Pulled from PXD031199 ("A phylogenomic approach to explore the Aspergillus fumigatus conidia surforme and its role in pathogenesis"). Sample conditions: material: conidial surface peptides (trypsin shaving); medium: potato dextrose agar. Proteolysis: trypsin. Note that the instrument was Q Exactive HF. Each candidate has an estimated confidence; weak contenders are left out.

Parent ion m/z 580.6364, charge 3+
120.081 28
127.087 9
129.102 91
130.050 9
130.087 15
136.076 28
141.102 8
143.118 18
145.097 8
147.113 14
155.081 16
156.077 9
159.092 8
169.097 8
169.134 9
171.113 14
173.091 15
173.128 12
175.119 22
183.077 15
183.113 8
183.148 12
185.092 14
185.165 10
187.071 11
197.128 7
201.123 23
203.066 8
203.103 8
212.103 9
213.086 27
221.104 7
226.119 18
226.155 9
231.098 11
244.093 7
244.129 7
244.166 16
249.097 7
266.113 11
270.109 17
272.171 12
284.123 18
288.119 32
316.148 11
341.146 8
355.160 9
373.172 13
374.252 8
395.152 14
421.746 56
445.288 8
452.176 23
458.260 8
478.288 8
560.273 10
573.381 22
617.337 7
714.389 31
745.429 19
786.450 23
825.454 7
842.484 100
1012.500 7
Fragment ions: y1 +K = 147.113; y3 +AR = 374.252; y5 +AK = 573.381; y7 +GD = 745.429; y8 +P = 842.484; y8++ = 421.746; y9++ +I = 478.288; b2 +[-17.0265]-QA = 183.077; b3 +T = 284.123; y1-H2O = 129.102; y1-NH3 = 130.087; y8-NH3 = 825.454; b3-H2O = 266.113; b5-H2O = 452.176; a2 = 155.081; internal GDA = 244.093; internal PGD = 270.109; internal TEG = 288.119; internal PGDA = 341.146; internal GLSD = 373.172
Peptide candidates:
- [-17.0265]-QATEGLSDIPGDAKARK: very high
Modified residues: cyclisation to pyroglutamate on the N-terminus
Monoisotopic mass: 1738.8850 Da
Precursor mass error: +1.4 ppm
Explained intensity: 47%
Cleavages seen: 8 of 16
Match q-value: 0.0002
Stretches of unproven order: Q1-A2, E4-D8, G11-D12, A13-K14, A15-R16